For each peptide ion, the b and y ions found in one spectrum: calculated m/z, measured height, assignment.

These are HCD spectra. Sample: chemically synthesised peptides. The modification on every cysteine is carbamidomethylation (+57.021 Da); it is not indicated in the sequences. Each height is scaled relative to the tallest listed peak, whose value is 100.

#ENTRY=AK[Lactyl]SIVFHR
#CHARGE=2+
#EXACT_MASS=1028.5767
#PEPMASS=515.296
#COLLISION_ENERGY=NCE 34
mz Height label
175.1190 22 y1
272.1605 23 b2
279.6610 1 y4^2+
312.1779 7 y2
359.1925 11 b3
379.7190 1 y6^2+
459.2463 18 y3
472.2766 1 b4
479.7771 4 y7^2+
558.3147 22 y4
671.3987 19 y5
758.4308 100 y6
958.5469 2 y7
$$$$

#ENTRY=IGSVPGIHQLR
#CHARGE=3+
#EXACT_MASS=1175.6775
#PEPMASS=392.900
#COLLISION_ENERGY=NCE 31
mz Height label
171.1128 11 b2
175.1190 23 y1
258.1448 3 b3
277.1639 4 y4^2+
288.2030 8 y2
333.7059 2 y5^2+
362.2166 6 y6^2+
410.7430 100 y7^2+
416.2616 6 y3
445.2481 1 b9^2+
454.2660 1 b5
460.2773 4 y8^2+
503.7932 1 y9^2+
511.2875 1 b6
532.3040 6 y10^2+
553.3205 14 y4
624.3715 1 b7
666.4045 2 y5
723.4260 12 y6
820.4788 48 y7
889.4890 1 b9
919.5472 1 y8
$$$$

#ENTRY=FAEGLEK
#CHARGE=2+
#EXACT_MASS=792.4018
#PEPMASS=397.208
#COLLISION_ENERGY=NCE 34
mz Height label
147.1128 47 y1
219.1128 36 b2
276.1554 52 y2
389.2395 17 y3
405.1768 2 b4
446.2609 67 y4
575.3035 64 y5
646.3406 100 y6
$$$$